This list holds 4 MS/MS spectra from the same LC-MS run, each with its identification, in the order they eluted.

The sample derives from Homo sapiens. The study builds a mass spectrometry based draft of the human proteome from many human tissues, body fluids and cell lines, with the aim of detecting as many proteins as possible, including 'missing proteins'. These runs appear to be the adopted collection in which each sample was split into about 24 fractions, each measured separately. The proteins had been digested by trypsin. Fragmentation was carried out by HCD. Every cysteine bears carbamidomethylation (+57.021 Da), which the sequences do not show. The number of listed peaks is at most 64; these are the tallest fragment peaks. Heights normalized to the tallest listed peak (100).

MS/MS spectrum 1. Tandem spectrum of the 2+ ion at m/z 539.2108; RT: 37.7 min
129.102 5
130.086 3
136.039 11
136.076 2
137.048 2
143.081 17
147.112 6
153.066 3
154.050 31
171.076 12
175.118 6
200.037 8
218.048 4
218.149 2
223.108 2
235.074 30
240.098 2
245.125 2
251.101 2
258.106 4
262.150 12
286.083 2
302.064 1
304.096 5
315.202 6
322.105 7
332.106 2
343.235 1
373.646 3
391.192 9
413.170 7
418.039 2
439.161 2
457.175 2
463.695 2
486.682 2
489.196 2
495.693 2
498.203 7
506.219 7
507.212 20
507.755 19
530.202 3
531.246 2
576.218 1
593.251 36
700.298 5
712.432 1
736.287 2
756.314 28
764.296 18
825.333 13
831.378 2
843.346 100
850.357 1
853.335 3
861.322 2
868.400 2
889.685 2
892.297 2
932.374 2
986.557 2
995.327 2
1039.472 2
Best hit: SM[Oxidation]SYSDESR
Confidence: 99%
Also possible: none in contention
Theoretical neutral mass: 1076.4081 Da
Measured neutral mass: 1076.407 Da
Order not shown by the fragments: none
Peak assignments: {"y7": 843.346, "y5": 593.251, "b2": 235.074, "y6": 756.314, "p-CH4SO²⁺": 507.212, "y7-H2O": 825.333, "b2-CH4SO": 171.076, "y2": 262.150, "y3": 391.192, "y4": 506.219, "b3": 322.105, "y7-H2O²⁺": 413.170, "y1": 175.118, "b3-H2O": 304.096, "b3-CH4SO": 258.106, "p-H2O²⁺": 530.202, "y8-CH4SO²⁺": 463.695, "y4-NH3": 489.196, "Y immonium": 136.076, "int SY": 251.101, "y2-NH3": 245.125, "y8²⁺": 495.693, "int SY-CO": 223.108, "int SDE": 332.106, "y5-NH3": 576.218}

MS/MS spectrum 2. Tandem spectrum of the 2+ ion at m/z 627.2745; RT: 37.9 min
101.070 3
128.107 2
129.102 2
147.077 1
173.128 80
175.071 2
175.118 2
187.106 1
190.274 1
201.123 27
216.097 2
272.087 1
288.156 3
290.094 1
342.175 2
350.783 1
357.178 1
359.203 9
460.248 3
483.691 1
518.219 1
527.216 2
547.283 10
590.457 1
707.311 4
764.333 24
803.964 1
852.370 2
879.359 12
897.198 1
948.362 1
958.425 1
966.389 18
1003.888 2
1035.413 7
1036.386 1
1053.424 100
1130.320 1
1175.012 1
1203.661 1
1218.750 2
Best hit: TVSSDGCSTPSR
Confidence: 99%
Also possible: none in contention
Theoretical neutral mass: 1252.5354 Da
Measured neutral mass: 1252.534 Da
Order not shown by the fragments: T1-V2, P10-S11
Peak assignments: {"y10": 1053.424, "a2": 173.128, "b2": 201.123, "y7": 764.333, "y9": 966.389, "y8": 879.359, "y5": 547.283, "y3": 359.203, "y10-H2O": 1035.413, "y6": 707.311, "b3": 288.156, "y4": 460.248, "y10²⁺": 527.216, "y1": 175.118, "int SS": 175.071, "y3-NH3": 342.175, "int SS-CO": 147.077, "y10-NH3": 1036.386, "int VS": 187.106, "b4-H2O": 357.178}

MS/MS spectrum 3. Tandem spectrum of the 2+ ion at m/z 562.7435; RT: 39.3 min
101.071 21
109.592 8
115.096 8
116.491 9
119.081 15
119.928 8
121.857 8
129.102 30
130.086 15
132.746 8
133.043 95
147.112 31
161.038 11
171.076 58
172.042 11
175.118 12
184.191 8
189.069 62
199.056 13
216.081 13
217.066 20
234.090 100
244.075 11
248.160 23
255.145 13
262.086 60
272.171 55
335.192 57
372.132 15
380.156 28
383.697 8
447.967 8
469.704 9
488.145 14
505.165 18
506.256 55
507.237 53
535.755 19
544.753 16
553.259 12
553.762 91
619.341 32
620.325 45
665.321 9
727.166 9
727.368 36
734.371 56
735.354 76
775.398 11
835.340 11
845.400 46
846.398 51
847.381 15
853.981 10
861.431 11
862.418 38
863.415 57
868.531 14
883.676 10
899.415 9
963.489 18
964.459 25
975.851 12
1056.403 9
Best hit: CTQDLGN[Deamidated]STK
Confidence: 90%
Also possible: none in contention
Theoretical neutral mass: 1123.4816 Da
Measured neutral mass: 1123.472 Da
Order not shown by the fragments: G6-N7
Peak assignments: {"a2": 234.090, "a1": 133.043, "y7": 735.354, "b2": 262.086, "y3": 335.192, "y8": 863.415, "y5": 507.237, "y8-H2O": 845.400, "y6": 620.325, "y1": 147.112, "y1-H2O": 129.102, "y9": 964.459, "y2": 248.160, "Q immonium": 101.071, "b4": 505.165, "b3-H2O": 372.132, "y1-NH3": 130.086, "b4-NH3": 488.145, "b2-H2O": 244.075}

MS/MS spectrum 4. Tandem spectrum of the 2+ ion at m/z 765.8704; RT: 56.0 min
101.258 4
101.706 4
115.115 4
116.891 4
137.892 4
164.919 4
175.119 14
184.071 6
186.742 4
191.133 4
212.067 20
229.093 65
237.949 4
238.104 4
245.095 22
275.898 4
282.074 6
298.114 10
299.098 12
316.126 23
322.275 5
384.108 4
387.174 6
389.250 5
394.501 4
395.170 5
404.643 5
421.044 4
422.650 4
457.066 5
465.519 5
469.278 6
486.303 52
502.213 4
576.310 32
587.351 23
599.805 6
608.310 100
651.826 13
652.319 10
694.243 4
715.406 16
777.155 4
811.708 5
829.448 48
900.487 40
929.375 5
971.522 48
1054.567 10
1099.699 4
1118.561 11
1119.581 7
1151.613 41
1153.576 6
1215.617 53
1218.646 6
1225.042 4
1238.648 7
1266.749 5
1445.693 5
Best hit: NNSPM[Oxidation]AANQTPTLR
Confidence: 99%
Also possible: none in contention
Theoretical neutral mass: 1529.7256 Da
Measured neutral mass: 1529.726 Da
Order not shown by the fragments: T12-L13
Peak assignments: {"y11²⁺": 608.310, "b2": 229.093, "y11": 1215.617, "y4": 486.303, "y9": 971.522, "y7": 829.448, "y11-CH4SO": 1151.613, "y8": 900.487, "y11-CH4SO²⁺": 576.310, "b3": 316.126, "y5": 587.351, "int PM[Oxidation]": 245.095, "b2-NH3": 212.067, "y6": 715.406, "y1": 175.119, "y12²⁺": 651.826, "b3-NH3": 299.098, "y10": 1118.561, "b3-H2O": 298.114, "y10-CH4SO": 1054.567, "y12-CH4SO": 1238.648, "y4-NH3": 469.278, "b4-H2O": 395.170, "y3": 389.250}